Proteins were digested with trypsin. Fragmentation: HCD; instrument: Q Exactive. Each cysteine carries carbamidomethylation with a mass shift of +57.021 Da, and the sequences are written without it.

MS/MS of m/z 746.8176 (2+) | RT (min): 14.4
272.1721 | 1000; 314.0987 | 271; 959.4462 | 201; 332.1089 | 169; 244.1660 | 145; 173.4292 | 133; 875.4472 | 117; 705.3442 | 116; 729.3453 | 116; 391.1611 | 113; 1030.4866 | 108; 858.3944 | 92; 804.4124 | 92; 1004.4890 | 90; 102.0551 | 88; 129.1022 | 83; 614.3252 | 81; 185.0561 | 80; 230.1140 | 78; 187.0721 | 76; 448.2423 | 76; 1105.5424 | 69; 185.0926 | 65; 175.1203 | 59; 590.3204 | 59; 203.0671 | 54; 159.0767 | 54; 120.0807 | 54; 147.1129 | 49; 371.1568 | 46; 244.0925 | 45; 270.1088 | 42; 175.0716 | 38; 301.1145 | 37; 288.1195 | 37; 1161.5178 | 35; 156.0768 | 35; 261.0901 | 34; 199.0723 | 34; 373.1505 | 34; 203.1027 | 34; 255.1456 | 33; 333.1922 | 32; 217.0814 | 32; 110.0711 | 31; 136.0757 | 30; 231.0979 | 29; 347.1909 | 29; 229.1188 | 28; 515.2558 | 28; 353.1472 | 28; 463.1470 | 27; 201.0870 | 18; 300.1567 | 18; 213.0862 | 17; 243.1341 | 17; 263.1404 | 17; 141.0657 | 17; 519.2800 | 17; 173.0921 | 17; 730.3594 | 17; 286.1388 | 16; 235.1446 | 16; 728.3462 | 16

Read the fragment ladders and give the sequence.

Precursor record: m/z 746.8176 | charge 2+ | neutral mass 1491.621 Da.

y fragments, read from the C-terminus, starting with one water and one proton (19.018):
y1 175.1203: +156.1025 = R
y2 272.1721: +97.0518 = P
y4 515.2558: +243.0837 = a gap that fits D + Q, or E + N, or G + W (order open)
y5 614.3252: +99.0694 = V
y6 729.3453: +115.0201 = D
y7 858.3944: +129.0491 = E
y8 959.4462: +101.0518 = T
y9 1030.4866: +71.0404 = A
y10 1161.5178: +131.0312 = M
Last y ion to MH+: 331.11 = a stretch of undetermined residues

b ions read from the N-terminal end; the starting point is a proton (1.007):
b2 203.0671: +202.0598 = a gap that fits A + M, or D + S (order open)
b3 332.1089: +129.0418 = E
b4 463.1470: +131.0381 = M

So far the sequence reads {202.0598}EMATEDV{243.0837}PR, with masses in place of the unread parts.

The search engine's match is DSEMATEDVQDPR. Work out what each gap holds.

202.0598: DS, 202.059 by calculation
243.0837: QD, 243.086 by calculation
Peptide mass: 1491.615 Da (calculated).

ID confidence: 99%
Peak labels:
- y_1, 175.1203
- y_2, 272.1721
- y_4, 515.2558
- y_5, 614.3252
- y_6, 729.3453
- y_7, 858.3944
- y_8, 959.4462
- y_9, 1030.4866
- y_10, 1161.5178
- b_2, 203.0671
- b_3, 332.1089
- b_4, 463.1470
- y_2-NH3, 255.1456
- b_2-H2O, 185.0561
- b_3-H2O, 314.0987
- a_2, 175.0716
- internal AT, 173.0921
- internal DP-CO, 185.0926
- internal SE-H2O, 199.0723
- internal TE-CO, 203.1027
- internal DP, 213.0862
- internal SE, 217.0814
- internal TE, 231.0979
- internal QD, 244.0925
- internal EM, 261.0901
- Imm-E, 102.0551
Probable co-eluting peptide: GETTTEAVDAATAEK, 2+, precursor 747.35. Ions: y_1 147.1129, b_2 187.0721, b_3 288.1195, y_3 347.1909, y_4 448.2423, y_5 519.2800, y_7 705.3442, y_8 804.4124, y_9 875.4472, y_10 1004.4890, y_11 1105.5424